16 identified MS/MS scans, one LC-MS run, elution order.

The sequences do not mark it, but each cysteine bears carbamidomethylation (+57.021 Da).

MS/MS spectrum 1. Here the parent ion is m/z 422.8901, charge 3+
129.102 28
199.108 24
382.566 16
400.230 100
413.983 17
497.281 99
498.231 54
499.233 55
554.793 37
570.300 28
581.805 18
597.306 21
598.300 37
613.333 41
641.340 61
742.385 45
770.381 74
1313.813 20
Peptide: SASRPAAEPPGAR 0.90
Molecular formula: C52H87N19O18; Calculated monoisotopic mass: 1265.6476 Da; Share of listed intensity explained: 59%; Organism: Rattus norvegicus
What each peak is:
129.102 28 ?
199.108 24 ?
382.566 16 ?
400.230 100 y(4)+
413.983 17 ?
497.281 99 y(5)+
498.231 54 ?
499.233 55 ?
554.793 37 y(11)++
570.300 28 b(6)+
581.805 18 y(12)-NH3++
597.306 21 ?
598.300 37 ?
613.333 41 ?
641.340 61 b(7)+
742.385 45 a(8)+
770.381 74 b(8)+
1313.813 20 ?

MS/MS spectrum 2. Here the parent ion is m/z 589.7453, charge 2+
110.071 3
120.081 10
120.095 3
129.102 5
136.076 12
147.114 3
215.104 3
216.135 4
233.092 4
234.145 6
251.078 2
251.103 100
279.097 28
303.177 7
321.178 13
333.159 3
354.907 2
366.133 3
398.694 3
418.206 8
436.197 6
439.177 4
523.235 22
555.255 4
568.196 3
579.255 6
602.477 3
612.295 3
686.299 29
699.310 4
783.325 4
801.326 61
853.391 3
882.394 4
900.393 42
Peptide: DYVDYSDSSK 0.99
Molecular formula: C50H71N11O22; Calculated monoisotopic mass: 1177.4775 Da; Share of listed intensity explained: 78%; Organism: Rattus norvegicus
What each peak is:
110.071 3 ?
120.081 10 ?
120.095 3 ?
129.102 5 y(1)-H2O+
136.076 12 immonium Y
147.114 3 y(1)+
215.104 3 VD internal
216.135 4 y(2)-H2O+
233.092 4 ?
234.145 6 y(2)+
251.078 2 ?
251.103 100 a(2)+
279.097 28 b(2)+
303.177 7 ?
321.178 13 y(3)+
333.159 3 ?
354.907 2 ?
366.133 3 ?
398.694 3 ?
418.206 8 ?
436.197 6 ?
439.177 4 ?
523.235 22 y(5)+
555.255 4 ?
568.196 3 ?
579.255 6 ?
602.477 3 ?
612.295 3 ?
686.299 29 y(6)+
699.310 4 ?
783.325 4 ?
801.326 61 y(7)+
853.391 3 ?
882.394 4 ?
900.393 42 y(8)+

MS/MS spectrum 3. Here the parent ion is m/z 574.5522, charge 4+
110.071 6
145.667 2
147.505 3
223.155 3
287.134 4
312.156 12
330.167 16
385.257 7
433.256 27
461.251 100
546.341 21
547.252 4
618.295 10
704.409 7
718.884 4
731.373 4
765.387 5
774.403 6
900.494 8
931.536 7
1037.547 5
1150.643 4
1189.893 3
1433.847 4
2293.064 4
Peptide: KAAM[+15.9949]EALQSQALHATSQQPLR 0.90
Molecular formula: C96H163N31O32S; Calculated monoisotopic mass: 2294.1801 Da; Share of listed intensity explained: 22%; Organism: Rattus norvegicus
What each peak is:
110.071 6 immonium H
145.667 2 ?
147.505 3 ?
223.155 3 ?
287.134 4 SQA internal
312.156 12 ?
330.167 16 ?
385.257 7 y(3)+
433.256 27 ?
461.251 100 ?
546.341 21 ?
547.252 4 b(5)+
618.295 10 b(6)+
704.409 7 ?
718.884 4 y(13)++
731.373 4 b(7)+
765.387 5 ?
774.403 6 y(14)-NH3++
900.494 8 y(8)+
931.536 7 ?
1037.547 5 y(9)+
1150.643 4 y(10)+
1189.893 3 ?
1433.847 4 ?
2293.064 4 ?

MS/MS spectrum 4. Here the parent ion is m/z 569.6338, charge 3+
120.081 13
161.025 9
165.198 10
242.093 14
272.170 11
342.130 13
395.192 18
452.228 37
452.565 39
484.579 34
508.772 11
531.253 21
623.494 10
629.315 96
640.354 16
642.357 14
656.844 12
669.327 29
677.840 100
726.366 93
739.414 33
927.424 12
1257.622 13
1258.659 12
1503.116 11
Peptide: AAIPPPVYEEPDRPR 0.90
Molecular formula: C77H119N21O23; Calculated monoisotopic mass: 1705.8788 Da; Share of listed intensity explained: 63%; Organism: Rattus norvegicus
What each peak is:
120.081 13 ?
161.025 9 ?
165.198 10 ?
242.093 14 ?
272.170 11 y(2)+
342.130 13 EPD internal
395.192 18 ?
452.228 37 ?
452.565 39 ?
484.579 34 y(12)+++
508.772 11 ?
531.253 21 y(8)++
623.494 10 ?
629.315 96 y(10)++
640.354 16 y(5)+
642.357 14 ?
656.844 12 ?
669.327 29 y(11)-NH3++
677.840 100 y(11)++
726.366 93 y(12)++
739.414 33 ?
927.424 12 ?
1257.622 13 y(10)+
1258.659 12 ?
1503.116 11 ?

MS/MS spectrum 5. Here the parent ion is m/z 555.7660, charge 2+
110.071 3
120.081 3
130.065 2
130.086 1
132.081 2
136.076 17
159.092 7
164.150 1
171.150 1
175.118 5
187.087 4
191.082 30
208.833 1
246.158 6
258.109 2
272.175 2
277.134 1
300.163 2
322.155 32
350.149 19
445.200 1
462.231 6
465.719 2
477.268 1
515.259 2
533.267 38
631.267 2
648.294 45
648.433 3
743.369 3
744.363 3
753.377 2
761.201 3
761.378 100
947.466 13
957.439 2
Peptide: YWLDASEAR 0.99
Molecular formula: C50H71N13O16; Calculated monoisotopic mass: 1109.5142 Da; Share of listed intensity explained: 81%; Organism: Rattus norvegicus
What each peak is:
110.071 3 ?
120.081 3 ?
130.065 2 ?
130.086 1 ?
132.081 2 ?
136.076 17 immonium Y
159.092 7 immonium W
164.150 1 ?
171.150 1 ?
175.118 5 y(1)+
187.087 4 ?
191.082 30 ?
208.833 1 ?
246.158 6 y(2)+
258.109 2 ?
272.175 2 ?
277.134 1 ?
300.163 2 ?
322.155 32 a(2)+
350.149 19 b(2)+
445.200 1 y(4)-NH3+
462.231 6 y(4)+
465.719 2 y(8)-NH3++
477.268 1 ?
515.259 2 y(5)-H2O+
533.267 38 y(5)+
631.267 2 y(6)-NH3+
648.294 45 y(6)+
648.433 3 ?
743.369 3 y(7)-H2O+
744.363 3 ?
753.377 2 ?
761.201 3 ?
761.378 100 y(7)+
947.466 13 y(8)+
957.439 2 ?

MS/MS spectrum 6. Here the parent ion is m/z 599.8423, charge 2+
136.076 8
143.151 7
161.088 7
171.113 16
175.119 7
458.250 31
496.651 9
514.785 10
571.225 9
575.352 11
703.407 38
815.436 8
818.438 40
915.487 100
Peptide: VALPDGATVTVR 0.99
Molecular formula: C52H91N15O17; Calculated monoisotopic mass: 1197.6717 Da; Share of listed intensity explained: 84%; Organism: Rattus norvegicus
What each peak is:
136.076 8 ?
143.151 7 ?
161.088 7 ?
171.113 16 b(2)+
175.119 7 y(1)+
458.250 31 y(9)++
496.651 9 ?
514.785 10 y(10)++
571.225 9 ?
575.352 11 y(5)+
703.407 38 y(7)+
815.436 8 ?
818.438 40 y(8)+
915.487 100 y(9)+

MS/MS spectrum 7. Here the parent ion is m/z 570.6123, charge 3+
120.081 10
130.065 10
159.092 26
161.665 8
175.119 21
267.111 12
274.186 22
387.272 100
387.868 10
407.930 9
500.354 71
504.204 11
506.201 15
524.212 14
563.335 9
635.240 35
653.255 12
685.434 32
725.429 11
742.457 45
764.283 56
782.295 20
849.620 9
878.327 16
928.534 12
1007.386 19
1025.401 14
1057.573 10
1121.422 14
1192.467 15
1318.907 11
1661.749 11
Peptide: EGAEHEEWGNAILVR 0.99
Molecular formula: C74H112N22O25; Calculated monoisotopic mass: 1708.8169 Da; Share of listed intensity explained: 83%; Organism: Rattus norvegicus
What each peak is:
120.081 10 ?
130.065 10 ?
159.092 26 immonium W
161.665 8 ?
175.119 21 y(1)+
267.111 12 ?
274.186 22 y(2)+
387.272 100 y(3)+
387.868 10 ?
407.930 9 ?
500.354 71 y(4)+
504.204 11 b(9)-H2O++
506.201 15 b(5)-H2O+
524.212 14 b(5)+
563.335 9 ?
635.240 35 b(6)-H2O+
653.255 12 b(6)+
685.434 32 y(6)+
725.429 11 y(7)-NH3+
742.457 45 y(7)+
764.283 56 b(7)-H2O+
782.295 20 b(7)+
849.620 9 ?
878.327 16 ?
928.534 12 y(8)+
1007.386 19 b(9)-H2O+
1025.401 14 b(9)+
1057.573 10 y(9)+
1121.422 14 b(10)-H2O+
1192.467 15 b(11)-H2O+
1318.907 11 ?
1661.749 11 ?

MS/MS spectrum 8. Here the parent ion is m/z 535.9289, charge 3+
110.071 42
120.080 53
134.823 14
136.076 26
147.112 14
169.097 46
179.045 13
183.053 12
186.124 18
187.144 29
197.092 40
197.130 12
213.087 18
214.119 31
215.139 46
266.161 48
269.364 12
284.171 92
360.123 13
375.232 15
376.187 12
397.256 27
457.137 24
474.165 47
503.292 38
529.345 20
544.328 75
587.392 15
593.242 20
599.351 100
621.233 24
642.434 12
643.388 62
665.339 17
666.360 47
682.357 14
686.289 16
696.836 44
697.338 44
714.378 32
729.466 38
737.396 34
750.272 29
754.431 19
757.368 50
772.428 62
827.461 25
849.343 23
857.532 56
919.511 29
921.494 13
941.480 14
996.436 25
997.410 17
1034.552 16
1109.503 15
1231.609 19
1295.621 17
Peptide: VNPDM[+15.9949]NFEVFIHK 0.99
Molecular formula: C73H108N18O21S; Calculated monoisotopic mass: 1604.7657 Da; Share of listed intensity explained: 48%; Organism: Rattus norvegicus
What each peak is:
110.071 42 immonium H
120.080 53 immonium F
134.823 14 ?
136.076 26 ?
147.112 14 y(1)+
169.097 46 ?
179.045 13 ?
183.053 12 ?
186.124 18 a(2)+
187.144 29 ?
197.092 40 b(2)-NH3+
197.130 12 ?
213.087 18 ?
214.119 31 b(2)+
215.139 46 ?
266.161 48 y(2)-H2O+
269.364 12 ?
284.171 92 y(2)+
360.123 13 PDM[+15.9949] internal
375.232 15 ?
376.187 12 FEV internal
397.256 27 y(3)+
457.137 24 ?
474.165 47 NPDM[+15.9949] internal
503.292 38 ?
529.345 20 ?
544.328 75 y(4)+
587.392 15 ?
593.242 20 ?
599.351 100 ?
621.233 24 PDM[+15.9949]NF internal
642.434 12 ?
643.388 62 y(5)+
665.339 17 ?
666.360 47 ?
682.357 14 ?
686.289 16 ?
696.836 44 y(11)++
697.338 44 y(11)++ M+1
714.378 32 ?
729.466 38 ?
737.396 34 ?
750.272 29 PDM[+15.9949]NFE internal
754.431 19 y(6)-H2O+
757.368 50 ?
772.428 62 y(6)+
827.461 25 ?
849.343 23 ?
857.532 56 ?
919.511 29 y(7)+
921.494 13 ?
941.480 14 ?
996.436 25 ?
997.410 17 ?
1034.552 16 ?
1109.503 15 ?
1231.609 19 y(10)-CH4SO+
1295.621 17 y(10)+

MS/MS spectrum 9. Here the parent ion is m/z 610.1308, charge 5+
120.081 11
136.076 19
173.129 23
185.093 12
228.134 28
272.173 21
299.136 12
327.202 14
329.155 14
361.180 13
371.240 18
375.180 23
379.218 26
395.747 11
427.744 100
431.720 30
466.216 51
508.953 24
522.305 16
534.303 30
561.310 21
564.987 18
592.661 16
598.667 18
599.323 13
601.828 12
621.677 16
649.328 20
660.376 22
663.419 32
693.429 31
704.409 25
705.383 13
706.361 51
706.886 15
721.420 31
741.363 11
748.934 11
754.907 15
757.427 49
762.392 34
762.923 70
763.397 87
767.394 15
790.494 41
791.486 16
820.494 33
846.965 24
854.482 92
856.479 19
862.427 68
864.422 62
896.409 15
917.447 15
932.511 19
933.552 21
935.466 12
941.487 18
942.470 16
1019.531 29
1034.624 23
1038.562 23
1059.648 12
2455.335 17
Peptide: RGDHPWIPKPVQIPATSQPSPPVLGM[+15.9949]PK 0.90
Molecular formula: C139H220N38O37S; Calculated monoisotopic mass: 3045.6222 Da; Share of listed intensity explained: 50%; Organism: Rattus norvegicus
What each peak is:
120.081 11 ?
136.076 19 ?
173.129 23 ?
185.093 12 PS internal
228.134 28 VQ internal
272.173 21 ?
299.136 12 ?
327.202 14 y(3)-CH4SO+
329.155 14 b(3)+
361.180 13 ?
371.240 18 ?
375.180 23 b(6)++
379.218 26 y(7)++
395.747 11 y(8)-CH4SO++
427.744 100 y(8)++
431.720 30 b(7)++
466.216 51 b(4)+
508.953 24 b(13)+++
522.305 16 ?
534.303 30 ?
561.310 21 y(5)+
564.987 18 b(15)+++
592.661 16 ?
598.667 18 b(16)+++
599.323 13 ?
601.828 12 ?
621.677 16 ?
649.328 20 ?
660.376 22 y(6)+
663.419 32 PKPVQI internal
693.429 31 y(7)-CH4SO+
704.409 25 ?
705.383 13 ?
706.361 51 ?
706.886 15 ?
721.420 31 ?
741.363 11 ?
748.934 11 ?
754.907 15 ?
757.427 49 y(7)+
762.392 34 ?
762.923 70 b(13)++
763.397 87 ?
767.394 15 ?
790.494 41 ?
791.486 16 ?
820.494 33 ?
846.965 24 b(15)++
854.482 92 y(8)+
856.479 19 ?
862.427 68 b(7)+
864.422 62 ?
896.409 15 ?
917.447 15 ?
932.511 19 b(17)-NH3++
933.552 21 ?
935.466 12 ?
941.487 18 b(8)-H2O+
942.470 16 b(8)-NH3+
1019.531 29 ?
1034.624 23 ?
1038.562 23 y(10)+
1059.648 12 ?
2455.335 17 ?

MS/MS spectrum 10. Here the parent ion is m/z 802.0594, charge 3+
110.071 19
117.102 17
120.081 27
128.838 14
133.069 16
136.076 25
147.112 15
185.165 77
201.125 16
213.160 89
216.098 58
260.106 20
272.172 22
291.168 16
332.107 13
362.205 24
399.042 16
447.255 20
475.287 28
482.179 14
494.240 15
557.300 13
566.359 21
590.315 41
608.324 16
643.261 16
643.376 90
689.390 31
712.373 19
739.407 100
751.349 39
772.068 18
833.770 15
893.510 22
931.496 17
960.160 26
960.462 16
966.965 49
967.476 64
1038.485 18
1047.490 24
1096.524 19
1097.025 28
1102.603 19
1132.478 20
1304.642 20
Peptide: LVVCPSCHFSANTEIVDLSQK 0.90
Molecular formula: C103H166N28O34S2; Calculated monoisotopic mass: 2403.1563 Da; Share of listed intensity explained: 36%; Organism: Rattus norvegicus
What each peak is:
110.071 19 immonium H
117.102 17 ?
120.081 27 immonium F
128.838 14 ?
133.069 16 ?
136.076 25 ?
147.112 15 y(1)+
185.165 77 a(2)+
201.125 16 ?
213.160 89 b(2)+
216.098 58 ?
260.106 20 ?
272.172 22 ?
291.168 16 ?
332.107 13 ?
362.205 24 y(3)+
399.042 16 ?
447.255 20 ?
475.287 28 y(4)+
482.179 14 PSCH internal
494.240 15 ?
557.300 13 ?
566.359 21 ?
590.315 41 y(5)+
608.324 16 ?
643.261 16 ?
643.376 90 ?
689.390 31 y(6)+
712.373 19 ?
739.407 100 ?
751.349 39 ?
772.068 18 ?
833.770 15 ?
893.510 22 ?
931.496 17 y(8)+
960.160 26 ?
960.462 16 ?
966.965 49 y(17)++
967.476 64 ?
1038.485 18 ?
1047.490 24 ?
1096.524 19 y(19)++
1097.025 28 y(19)++ M+1
1102.603 19 ?
1132.478 20 ?
1304.642 20 ?

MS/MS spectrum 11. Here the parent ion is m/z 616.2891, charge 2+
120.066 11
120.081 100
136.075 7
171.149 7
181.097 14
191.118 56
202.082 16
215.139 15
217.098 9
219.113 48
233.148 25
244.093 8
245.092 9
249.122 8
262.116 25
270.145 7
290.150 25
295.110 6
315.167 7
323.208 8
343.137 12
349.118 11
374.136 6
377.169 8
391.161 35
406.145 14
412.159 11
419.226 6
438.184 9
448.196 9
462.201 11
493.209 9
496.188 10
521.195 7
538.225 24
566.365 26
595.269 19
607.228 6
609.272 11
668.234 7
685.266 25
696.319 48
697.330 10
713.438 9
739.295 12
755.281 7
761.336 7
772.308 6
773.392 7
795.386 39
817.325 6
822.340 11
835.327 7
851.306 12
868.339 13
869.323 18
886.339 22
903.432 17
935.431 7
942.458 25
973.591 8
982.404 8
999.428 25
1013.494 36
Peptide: FNEFM[+15.9949]SNILT 0.99
Molecular formula: C55H82N12O18S; Calculated monoisotopic mass: 1230.5591 Da; Share of listed intensity explained: 43%; Organism: Rattus norvegicus
What each peak is:
120.066 11 y(1)+
120.081 100 immonium F
136.075 7 ?
171.149 7 ?
181.097 14 ?
191.118 56 ?
202.082 16 ?
215.139 15 y(2)-H2O+
217.098 9 ?
219.113 48 ?
233.148 25 y(2)+
244.093 8 ?
245.092 9 b(2)-NH3+
249.122 8 ?
262.116 25 b(2)+
270.145 7 ?
290.150 25 ?
295.110 6 ?
315.167 7 SNI internal
323.208 8 ?
343.137 12 ?
349.118 11 M[+15.9949]SN internal
374.136 6 b(3)-NH3+
377.169 8 ?
391.161 35 b(3)+
406.145 14 ?
412.159 11 ?
419.226 6 ?
438.184 9 ?
448.196 9 ?
462.201 11 M[+15.9949]SNI internal
493.209 9 ?
496.188 10 FM[+15.9949]SN internal
521.195 7 b(4)-NH3+
538.225 24 b(4)+
566.365 26 ?
595.269 19 ?
607.228 6 ?
609.272 11 ?
668.234 7 b(5)-NH3+
685.266 25 b(5)+
696.319 48 ?
697.330 10 ?
713.438 9 ?
739.295 12 ?
755.281 7 b(6)-NH3+
761.336 7 ?
772.308 6 b(6)+
773.392 7 ?
795.386 39 ?
817.325 6 ?
822.340 11 b(7)-CH4SO+
835.327 7 ?
851.306 12 ?
868.339 13 b(7)-H2O+
869.323 18 b(7)-NH3+
886.339 22 b(7)+
903.432 17 ?
935.431 7 b(8)-CH4SO+
942.458 25 ?
973.591 8 ?
982.404 8 b(8)-NH3+
999.428 25 b(8)+
1013.494 36 ?
Likely also present: AFAFVTFADDK, charge 2, m/z 616.31; its peaks: b(2)+ 219.113, b(3)+ 290.150, y(3)+ 377.169, y(5)+ 595.269, y(6)+ 696.319, y(7)+ 795.386, y(8)+ 942.458, y(9)+ 1013.494

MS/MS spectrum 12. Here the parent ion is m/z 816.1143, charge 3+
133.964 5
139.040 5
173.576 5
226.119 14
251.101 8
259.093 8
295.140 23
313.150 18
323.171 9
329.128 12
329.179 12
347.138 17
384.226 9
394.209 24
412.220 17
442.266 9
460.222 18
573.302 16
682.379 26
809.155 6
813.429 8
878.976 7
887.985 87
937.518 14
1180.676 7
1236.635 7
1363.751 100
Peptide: MSQLLVPGASVPSPLRPWGPQTK 0.90
Molecular formula: C111H180N30O30S; Calculated monoisotopic mass: 2445.3202 Da; Share of listed intensity explained: 76%; Organism: Rattus norvegicus
What each peak is:
133.964 5 ?
139.040 5 ?
173.576 5 ?
226.119 14 PQ internal
251.101 8 ?
259.093 8 ?
295.140 23 ?
313.150 18 PGAS internal
323.171 9 ?
329.128 12 b(3)-H2O+
329.179 12 SQL internal
347.138 17 b(3)+
384.226 9 ?
394.209 24 ?
412.220 17 PGASV internal
442.266 9 SQLL internal
460.222 18 b(4)+
573.302 16 b(5)+
682.379 26 y(12)++
809.155 6 ?
813.429 8 y(7)+
878.976 7 y(17)-H2O++
887.985 87 y(17)++
937.518 14 y(18)++
1180.676 7 ?
1236.635 7 ?
1363.751 100 y(12)+

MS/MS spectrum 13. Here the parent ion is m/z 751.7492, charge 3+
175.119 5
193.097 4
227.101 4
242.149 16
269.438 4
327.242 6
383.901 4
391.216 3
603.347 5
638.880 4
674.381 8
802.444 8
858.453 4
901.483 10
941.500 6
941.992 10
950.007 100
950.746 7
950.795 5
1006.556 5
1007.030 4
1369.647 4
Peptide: AGLLPSGPRPGYTAIQALLSDR 0.90
Molecular formula: C100H165N29O30; Calculated monoisotopic mass: 2252.2277 Da; Share of listed intensity explained: 72%; Organism: Rattus norvegicus
What each peak is:
175.119 5 y(1)+
193.097 4 ?
227.101 4 ?
242.149 16 b(3)+
269.438 4 ?
327.242 6 ?
383.901 4 ?
391.216 3 ?
603.347 5 y(5)+
638.880 4 ?
674.381 8 y(6)+
802.444 8 y(7)+
858.453 4 ?
901.483 10 y(17)++
941.500 6 y(18)-NH3++
941.992 10 ?
950.007 100 y(18)++
950.746 7 ?
950.795 5 ?
1006.556 5 y(19)++
1007.030 4 ?
1369.647 4 ?

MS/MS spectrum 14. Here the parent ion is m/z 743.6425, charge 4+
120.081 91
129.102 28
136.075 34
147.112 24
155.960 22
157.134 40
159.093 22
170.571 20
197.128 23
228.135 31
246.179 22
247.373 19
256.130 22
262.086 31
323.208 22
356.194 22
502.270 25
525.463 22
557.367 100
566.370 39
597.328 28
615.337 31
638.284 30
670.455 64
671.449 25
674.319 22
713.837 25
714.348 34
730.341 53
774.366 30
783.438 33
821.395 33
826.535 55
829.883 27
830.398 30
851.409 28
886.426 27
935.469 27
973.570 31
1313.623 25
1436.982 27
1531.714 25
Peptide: ALGNICYDSHSLQAQLINM[+15.9949]GVIPTLVK 0.90
Molecular formula: C130H215N35O40S2; Calculated monoisotopic mass: 2970.5307 Da; Share of listed intensity explained: 41%; Organism: Rattus norvegicus
What each peak is:
120.081 91 ?
129.102 28 y(1)-H2O+
136.075 34 immonium Y
147.112 24 y(1)+
155.960 22 ?
157.134 40 a(2)+
159.093 22 ?
170.571 20 ?
197.128 23 ?
228.135 31 ?
246.179 22 y(2)+
247.373 19 ?
256.130 22 ?
262.086 31 ?
323.208 22 ?
356.194 22 b(4)+
502.270 25 ?
525.463 22 ?
557.367 100 y(5)+
566.370 39 ?
597.328 28 ?
615.337 31 ?
638.284 30 ?
670.455 64 y(6)+
671.449 25 ?
674.319 22 ?
713.837 25 ?
714.348 34 ?
730.341 53 b(13)++
774.366 30 b(7)-H2O+
783.438 33 ?
821.395 33 ?
826.535 55 y(8)+
829.883 27 b(15)++
830.398 30 ?
851.409 28 ?
886.426 27 b(16)++
935.469 27 ?
973.570 31 y(9)+
1313.623 25 ?
1436.982 27 ?
1531.714 25 ?

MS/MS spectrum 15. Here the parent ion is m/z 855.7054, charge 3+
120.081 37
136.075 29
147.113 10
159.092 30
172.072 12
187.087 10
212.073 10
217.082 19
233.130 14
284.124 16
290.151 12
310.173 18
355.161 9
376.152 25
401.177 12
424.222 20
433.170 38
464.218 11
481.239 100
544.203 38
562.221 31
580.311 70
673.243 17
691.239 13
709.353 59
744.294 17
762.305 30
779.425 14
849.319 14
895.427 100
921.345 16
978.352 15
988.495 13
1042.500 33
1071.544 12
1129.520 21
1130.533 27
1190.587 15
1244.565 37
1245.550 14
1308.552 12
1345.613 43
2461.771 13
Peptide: [+42.0106]-SGPYDEASEEITDSFWEVGNYK 0.99
Molecular formula: C114H157N25O43; Calculated monoisotopic mass: 2564.0867 Da; Share of listed intensity explained: 80%; Organism: Rattus norvegicus
What each peak is:
120.081 37 immonium F
136.075 29 immonium Y
147.113 10 y(1)+
159.092 30 immonium W
172.072 12 GN internal
187.087 10 ?
212.073 10 ?
217.082 19 SE internal
233.130 14 ?
284.124 16 b(3)+
290.151 12 ?
310.173 18 y(2)+
355.161 9 ?
376.152 25 PYD internal
401.177 12 ?
424.222 20 y(3)+
433.170 38 GPYD internal
464.218 11 y(4)-NH3+
481.239 100 y(4)+
544.203 38 b(5)-H2O+
562.221 31 b(5)+
580.311 70 y(5)+
673.243 17 b(6)-H2O+
691.239 13 ?
709.353 59 y(6)+
744.294 17 b(7)-H2O+
762.305 30 b(7)+
779.425 14 ?
849.319 14 b(8)+
895.427 100 y(7)+
921.345 16 ?
978.352 15 b(9)+
988.495 13 ?
1042.500 33 y(8)+
1071.544 12 ?
1129.520 21 y(9)+
1130.533 27 ?
1190.587 15 ?
1244.565 37 y(10)+
1245.550 14 ?
1308.552 12 ?
1345.613 43 y(11)+
2461.771 13 ?

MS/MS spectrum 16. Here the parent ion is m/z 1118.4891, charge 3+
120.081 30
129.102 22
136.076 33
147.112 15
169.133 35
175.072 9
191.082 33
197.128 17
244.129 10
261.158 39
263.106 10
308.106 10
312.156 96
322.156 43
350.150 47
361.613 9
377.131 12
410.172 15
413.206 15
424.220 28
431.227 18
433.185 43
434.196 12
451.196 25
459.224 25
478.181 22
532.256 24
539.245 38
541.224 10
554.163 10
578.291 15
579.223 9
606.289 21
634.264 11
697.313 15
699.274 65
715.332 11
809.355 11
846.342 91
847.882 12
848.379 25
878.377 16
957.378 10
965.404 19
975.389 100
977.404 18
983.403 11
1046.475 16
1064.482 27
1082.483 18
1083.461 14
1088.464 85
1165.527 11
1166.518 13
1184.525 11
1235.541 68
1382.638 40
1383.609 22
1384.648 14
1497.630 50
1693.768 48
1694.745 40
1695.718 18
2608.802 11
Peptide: YWTVGSDSSVTSSSDTPVDFFLEFCDYNK 0.99
Molecular formula: C150H209N33O53S; Calculated monoisotopic mass: 3352.4394 Da; Share of listed intensity explained: 75%
What each peak is:
120.081 30 immonium F
129.102 22 y(1)-H2O+
136.076 33 immonium Y
147.112 15 y(1)+
169.133 35 PV-CO internal
175.072 9 SS internal
191.082 33 ?
197.128 17 PV internal
244.129 10 y(2)-NH3+
261.158 39 y(2)+
263.106 10 ?
308.106 10 FC internal
312.156 96 PVD internal
322.156 43 a(2)+
350.150 47 b(2)+
361.613 9 ?
377.131 12 SDSS internal
410.172 15 DFF internal
413.206 15 DTPV internal
424.220 28 y(3)+
431.227 18 ?
433.185 43 b(3)-H2O+
434.196 12 ?
451.196 25 b(3)+
459.224 25 PVDF internal
478.181 22 ?
532.256 24 b(4)-H2O+
539.245 38 y(4)+
541.224 10 ?
554.163 10 ?
578.291 15 ?
579.223 9 ?
606.289 21 PVDFF internal
634.264 11 ?
697.313 15 ?
699.274 65 y(5)+
715.332 11 ?
809.355 11 b(7)+
846.342 91 y(6)+
847.882 12 ?
848.379 25 ?
878.377 16 b(8)-H2O+
957.378 10 y(7)-H2O+
965.404 19 b(9)-H2O+
975.389 100 y(7)+
977.404 18 ?
983.403 11 b(9)+
1046.475 16 ?
1064.482 27 b(10)-H2O+
1082.483 18 b(10)+
1083.461 14 ?
1088.464 85 y(8)+
1165.527 11 b(11)-H2O+
1166.518 13 ?
1184.525 11 ?
1235.541 68 y(9)+
1382.638 40 ?
1383.609 22 ?
1384.648 14 ?
1497.630 50 y(11)+
1693.768 48 y(13)+
1694.745 40 ?
1695.718 18 ?
2608.802 11 ?

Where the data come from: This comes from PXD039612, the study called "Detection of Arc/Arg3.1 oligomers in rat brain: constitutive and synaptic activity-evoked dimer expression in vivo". The specimen is from Rattus norvegicus. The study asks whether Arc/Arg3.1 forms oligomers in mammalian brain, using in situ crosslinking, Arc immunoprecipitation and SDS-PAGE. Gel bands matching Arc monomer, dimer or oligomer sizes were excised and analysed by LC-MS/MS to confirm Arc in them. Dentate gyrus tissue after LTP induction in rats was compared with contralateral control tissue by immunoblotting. DSG-crosslinked tissue lysates immunoprecipitated (anti-Arc antibody or nanobody), SDS-PAGE, Coomassie-stained bands excised, in-gel trypsin digest; nanoLC C18 with Exploris 480, FAIMS (CV -45/-65 V), DDA. Peptides were generated by digestion with trypsin. The measurements used Orbitrap Exploris 480 as the mass spectrometer and HCD for fragmentation.